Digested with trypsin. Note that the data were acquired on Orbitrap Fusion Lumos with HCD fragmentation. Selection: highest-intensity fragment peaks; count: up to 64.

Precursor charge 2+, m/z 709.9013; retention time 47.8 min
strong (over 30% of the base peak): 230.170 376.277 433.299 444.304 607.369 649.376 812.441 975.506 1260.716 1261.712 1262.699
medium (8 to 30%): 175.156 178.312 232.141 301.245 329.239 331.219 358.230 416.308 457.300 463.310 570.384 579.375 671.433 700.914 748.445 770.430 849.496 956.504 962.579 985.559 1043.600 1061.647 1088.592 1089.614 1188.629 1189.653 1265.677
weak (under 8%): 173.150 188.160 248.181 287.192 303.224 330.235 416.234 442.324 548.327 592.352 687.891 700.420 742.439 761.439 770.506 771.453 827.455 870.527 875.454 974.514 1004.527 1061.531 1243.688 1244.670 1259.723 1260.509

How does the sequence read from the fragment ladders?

The precursor, m/z 709.9013 with charge state 2+, has neutral mass 1417.788 Da.

y ladder, read from the C-terminal end, beginning with water plus a proton (19.018):
y1 376.277: +357.259 = K(+229.16)
y2 463.310: +87.033 = S
y3 592.352: +129.042 = E
y4 649.376: +57.024 = G
y5 812.441: +163.065 = Y
y6 975.506: +163.065 = Y
y7 1088.592: +113.086 = L/I
The gap from the last y ion to the whole peptide (MH+) is 330.20, which corresponds to T with the terminal +229.16

Series: b; read from: N-terminus; start: a proton (1.007):
b1 331.219: +330.212 = T with the terminal +229.16
b2 444.304: +113.085 = L/I
b3 607.369: +163.065 = Y
b4 770.430: +163.061 = Y
b5 827.455: +57.025 = G
b6 956.504: +129.049 = E
Gap from the last b ion to MH+ - H2O: 444.28 = a gap that may be K(+229.16) + S (this step gives no order)

[TMT6plex]-TLYYGESK[TMT6plex], calculated mass 1417.786 Da, is the peptide that was matched. Note that the steps do not separate L from I.

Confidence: 99%
Assigned peaks:
ion	m/z
y1	376.28
y2	463.31
y3	592.35
y4	649.38
y5	812.44
y6	975.51
y7	1088.59
b1	331.22
b2	444.30
b3	607.37
b4	770.43
b5	827.46
b6	956.50
a1	303.22
a2	416.31
a3	579.38
a4	742.44
cleaved tag	230.17
Further peaks fit a co-eluting peptide: [TMT6plex]-QVLTVSADK[TMT6plex] (2+), giving b2 457.30, b3 570.38, b4 671.43, y5 748.45, b5 770.51, y6 849.50, y7 962.58, b8 1043.60, y8 1061.65